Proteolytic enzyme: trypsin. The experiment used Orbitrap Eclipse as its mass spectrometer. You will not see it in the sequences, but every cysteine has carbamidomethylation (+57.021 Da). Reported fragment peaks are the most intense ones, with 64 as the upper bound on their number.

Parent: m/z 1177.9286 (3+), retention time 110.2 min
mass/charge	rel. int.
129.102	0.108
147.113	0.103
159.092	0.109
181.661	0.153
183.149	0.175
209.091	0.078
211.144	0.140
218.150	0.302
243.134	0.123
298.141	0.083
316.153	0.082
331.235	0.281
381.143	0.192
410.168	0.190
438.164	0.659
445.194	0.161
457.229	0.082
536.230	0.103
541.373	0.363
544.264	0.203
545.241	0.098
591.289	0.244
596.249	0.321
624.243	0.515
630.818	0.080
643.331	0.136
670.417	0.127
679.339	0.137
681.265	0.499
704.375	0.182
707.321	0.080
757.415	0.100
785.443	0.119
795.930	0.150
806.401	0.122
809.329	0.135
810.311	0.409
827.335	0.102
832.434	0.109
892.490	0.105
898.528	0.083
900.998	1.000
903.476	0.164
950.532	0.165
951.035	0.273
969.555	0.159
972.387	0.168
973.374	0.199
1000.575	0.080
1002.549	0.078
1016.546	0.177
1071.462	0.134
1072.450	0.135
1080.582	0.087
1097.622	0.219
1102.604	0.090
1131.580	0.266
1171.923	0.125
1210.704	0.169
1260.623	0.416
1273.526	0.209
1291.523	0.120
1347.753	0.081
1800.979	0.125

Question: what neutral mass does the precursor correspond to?
From (m/z − 1.00728) × 3 we get 3530.764 Da.

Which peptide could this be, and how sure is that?
#1 QPDGGWGEYVSDLEVVPIGGEHIQAIDEPIIAK [very strong, 99%]

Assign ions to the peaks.
129.102,y1-H2O
147.113,y1
159.092,immonium W
183.149,int. PI-CO
209.091,b2-NH3
211.144,int. PI
218.150,y2
243.134,int. LE
298.141,int. SDL-H2O
316.153,int. SDL
331.235,y3
381.143,b4-NH3
438.164,b5-NH3
445.194,int. SDLE
457.229,int. DLEV
541.373,y5
591.289,int. PIGGEH
624.243,b6-NH3
670.417,y6
681.265,b7-NH3
785.443,y7
795.930,y15 2+
809.329,b8-H2O
810.311,b8-NH3
827.335,b8
892.490,y17-NH3 2+
898.528,y8
900.998,y17 2+
950.532,y18 2+
951.035,y18 2+ iso1
969.555,y9
972.387,b9-H2O
973.374,b9-NH3
1071.462,b10-H2O
1072.450,b10-NH3
1097.622,y10
1171.923,prec-H2O 3+
1210.704,y11
1273.526,b12-H2O
1291.523,b12
1347.753,y12
1800.979,y17

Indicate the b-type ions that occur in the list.
b8 and b12.

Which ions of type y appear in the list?
y1, y2, y3, y5, y6, y7, y8, y9, y10, y11, y12, y15, y17 and y18.